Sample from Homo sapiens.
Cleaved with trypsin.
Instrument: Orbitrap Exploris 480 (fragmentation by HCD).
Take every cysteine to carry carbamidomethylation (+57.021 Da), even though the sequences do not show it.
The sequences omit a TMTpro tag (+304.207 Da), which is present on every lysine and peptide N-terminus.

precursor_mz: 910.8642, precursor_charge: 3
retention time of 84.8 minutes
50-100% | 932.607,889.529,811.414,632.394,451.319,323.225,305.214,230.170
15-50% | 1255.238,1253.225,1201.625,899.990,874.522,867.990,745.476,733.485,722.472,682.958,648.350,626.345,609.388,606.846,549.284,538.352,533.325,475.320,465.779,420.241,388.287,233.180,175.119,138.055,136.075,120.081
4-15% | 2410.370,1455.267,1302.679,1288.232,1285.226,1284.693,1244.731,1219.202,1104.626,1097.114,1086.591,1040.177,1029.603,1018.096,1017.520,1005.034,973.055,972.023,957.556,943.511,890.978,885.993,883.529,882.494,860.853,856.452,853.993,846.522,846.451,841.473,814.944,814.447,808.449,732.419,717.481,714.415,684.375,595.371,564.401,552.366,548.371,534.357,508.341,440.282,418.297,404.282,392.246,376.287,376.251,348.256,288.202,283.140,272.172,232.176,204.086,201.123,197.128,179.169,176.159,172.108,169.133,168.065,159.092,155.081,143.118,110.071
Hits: {"DIVIEM[Oxidation]EDTKPLLASK": 0.99}
Molecular formula: C103[13C]21H211N21[15N]6O37S
Calculated mass: 2729.5707 Da
Error: +0.0 ppm
Backbone bonds with an ion: 12 of 15
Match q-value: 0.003
Protein: Myoferlin (MYOF, Q9NZM1)
Location: 1427-1442
Taxon: Homo sapiens
Neutral mass: 2729.571 Da
Annotated peaks:
precursor-CH4SO+++: 889.53
y6: 932.61
y1: 451.32
whole tag: 305.21
b3: 632.39
y2: 538.35
y3: 609.39
y8++: 733.49
b5: 874.52
b4: 745.48
b1: 420.24
b8-CH4SO: 1201.63
b2: 533.33
b10++: 899.99
y4: 722.47
y7++: 682.96
a1: 392.25
b7-CH4SO: 1086.59
b10-H2O++: 890.98
b9-CH4SO: 1302.68
b6-CH4SO: 957.56
a5: 846.52
a4: 717.48
b14++: 1097.11